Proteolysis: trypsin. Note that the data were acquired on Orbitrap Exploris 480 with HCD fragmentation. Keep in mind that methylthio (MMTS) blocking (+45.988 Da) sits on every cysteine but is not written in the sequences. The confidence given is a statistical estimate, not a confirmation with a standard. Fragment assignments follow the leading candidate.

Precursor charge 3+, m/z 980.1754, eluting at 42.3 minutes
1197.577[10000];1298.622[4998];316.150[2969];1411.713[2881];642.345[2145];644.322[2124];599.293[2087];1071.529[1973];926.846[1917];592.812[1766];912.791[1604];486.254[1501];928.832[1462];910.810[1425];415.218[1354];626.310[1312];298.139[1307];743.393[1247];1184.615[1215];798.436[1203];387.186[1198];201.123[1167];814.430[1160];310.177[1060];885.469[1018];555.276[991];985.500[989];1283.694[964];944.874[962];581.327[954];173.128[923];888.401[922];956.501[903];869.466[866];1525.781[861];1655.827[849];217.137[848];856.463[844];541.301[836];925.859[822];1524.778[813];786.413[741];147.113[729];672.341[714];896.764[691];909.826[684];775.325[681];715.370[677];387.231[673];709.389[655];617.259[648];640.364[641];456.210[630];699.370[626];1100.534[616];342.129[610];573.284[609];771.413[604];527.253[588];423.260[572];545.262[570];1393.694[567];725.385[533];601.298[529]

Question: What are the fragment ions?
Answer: [(1197.577, "y10"), (1298.622, "y11"), (316.150, "b3"), (1411.713, "y12"), (644.322, "b7"), (599.293, "y10^2"), (1071.529, "b12"), (486.254, "b5"), (415.218, "b4"), (626.310, "b7-18"), (298.139, "b3-18"), (743.393, "b8"), (1184.615, "b13"), (387.186, "internal TDVA"), (201.123, "b2"), (814.430, "b9"), (310.177, "y2"), (885.469, "b10"), (555.276, "b6-18"), (985.500, "y8"), (1283.694, "b14"), (581.327, "y5"), (173.128, "a2"), (956.501, "b11"), (1525.781, "y13+i"), (1655.827, "y14"), (856.463, "y7"), (1524.778, "y13"), (147.113, "y1"), (709.389, "y6"), (617.259, "internal PDEFQ"), (1100.534, "y9"), (342.129, "internal PDE"), (573.284, "b6"), (423.260, "y3"), (1393.694, "y12-18"), (725.385, "b8-18")]

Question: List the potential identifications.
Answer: VTDVASAVAAADLVMILTPDEFQSALYK (almost certain)

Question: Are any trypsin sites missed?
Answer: It has none.

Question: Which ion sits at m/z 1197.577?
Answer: m/z 1197.577, ion y10, the last 10 residues (PDEFQSALYK), charge 1+.

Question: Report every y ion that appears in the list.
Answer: y1, y2, y3, y5, y6, y7, y8, y9, y10, y11, y12, y13 and y14.

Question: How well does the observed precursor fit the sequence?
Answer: The calculated value is m/z 980.1755, and the resulting error is -0.1 ppm.